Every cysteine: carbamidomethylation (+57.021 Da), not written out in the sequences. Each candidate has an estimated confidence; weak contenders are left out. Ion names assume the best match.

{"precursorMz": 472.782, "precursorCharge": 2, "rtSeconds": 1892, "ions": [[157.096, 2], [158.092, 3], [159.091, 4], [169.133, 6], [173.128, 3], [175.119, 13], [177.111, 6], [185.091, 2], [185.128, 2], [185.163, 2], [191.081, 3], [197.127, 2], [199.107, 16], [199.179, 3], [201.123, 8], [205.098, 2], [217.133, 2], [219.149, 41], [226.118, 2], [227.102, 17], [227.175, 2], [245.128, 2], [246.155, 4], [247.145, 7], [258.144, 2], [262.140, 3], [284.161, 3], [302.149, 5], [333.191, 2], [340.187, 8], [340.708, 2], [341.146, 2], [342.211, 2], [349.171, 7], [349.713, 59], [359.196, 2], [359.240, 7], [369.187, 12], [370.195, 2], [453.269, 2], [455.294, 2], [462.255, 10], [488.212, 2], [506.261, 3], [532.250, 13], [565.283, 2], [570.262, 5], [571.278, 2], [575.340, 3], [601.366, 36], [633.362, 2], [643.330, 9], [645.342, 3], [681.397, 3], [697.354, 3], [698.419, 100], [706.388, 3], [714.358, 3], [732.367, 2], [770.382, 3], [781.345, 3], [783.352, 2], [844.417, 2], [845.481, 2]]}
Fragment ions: 175.119: y(1); 246.155: y(2); 359.240: y(3); 601.366: y(5); 698.419: y(6); 349.713: y(6)++; 845.481: y(7); 247.145: b(2); 158.092: y(1)-NH3; 342.211: y(3)-NH3; 455.294: y(4)-NH3; 340.708: y(6)-H2O++; 681.397: b(6)-H2O; 219.149: a(2); 185.128: int(LA); 199.107: int(PE-CO); 199.179: int(LL-CO); 217.133: int(FP-CO); 227.102: int(PE); 227.175: int(LL); 245.128: int(FP); 340.187: int(PEL); 453.269: int(PELL)
Likeliest peptide: VFPELLAR 0.99
PTMs: none; Chemical formula: C45H73N11O11; Calculated monoisotopic mass: 943.5491 Da; Share of listed intensity explained: 68%; Precursor neutral mass: 943.549 Da; Termini: one end was not made by the enzyme; Order not fixed by the main ion series: E4-L5

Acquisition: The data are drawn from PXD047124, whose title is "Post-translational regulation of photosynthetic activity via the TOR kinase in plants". The sample was prepared from Nicotiana benthamiana. Experimental condition: material: leaf; treatment: biotin labelling; time: 30 min; extract: streptavidin enrichment of biotinylated proteins. Peptides were generated by digestion with trypsin. Spectra from Q Exactive, fragmentation method HCD.